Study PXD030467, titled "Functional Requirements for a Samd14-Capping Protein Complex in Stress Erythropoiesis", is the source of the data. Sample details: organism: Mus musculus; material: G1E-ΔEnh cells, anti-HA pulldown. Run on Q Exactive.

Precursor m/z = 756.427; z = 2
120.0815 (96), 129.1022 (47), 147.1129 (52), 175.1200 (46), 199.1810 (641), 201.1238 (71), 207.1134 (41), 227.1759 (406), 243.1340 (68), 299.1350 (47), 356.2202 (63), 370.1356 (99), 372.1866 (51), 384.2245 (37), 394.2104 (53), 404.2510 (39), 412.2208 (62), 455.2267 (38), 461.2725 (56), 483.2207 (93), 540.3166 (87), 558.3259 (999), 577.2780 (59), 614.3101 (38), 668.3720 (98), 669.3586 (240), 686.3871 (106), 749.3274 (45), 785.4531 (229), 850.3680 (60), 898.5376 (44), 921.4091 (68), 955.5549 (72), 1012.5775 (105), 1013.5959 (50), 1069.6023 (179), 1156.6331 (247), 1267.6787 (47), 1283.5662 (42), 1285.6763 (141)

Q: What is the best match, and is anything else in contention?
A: LLQ(deam)SGGGLVQPGGSLK
Certainty: confident
Other candidates: -

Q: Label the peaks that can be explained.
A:
147.1129  y1
404.2510  y4
461.2725  y5
558.3259  y6
686.3871  y7
785.4531  y8
898.5376  y9
955.5549  y10
1012.5775  y11
1069.6023  y12
1156.6331  y13
1285.6763  y14
227.1759  b2
356.2202  b3
614.3101  b7
129.1022  y1-H2O
540.3166  y6-H2O
668.3720  y7-H2O
669.3586  y7-NH3
384.2245  y8-H2O 2+
199.1810  a2
201.1238  int(SL)
243.1340  int(LQ(deam))
299.1350  int(PGGS)
412.2208  int(PGGSL)
1013.5959  y11 isotope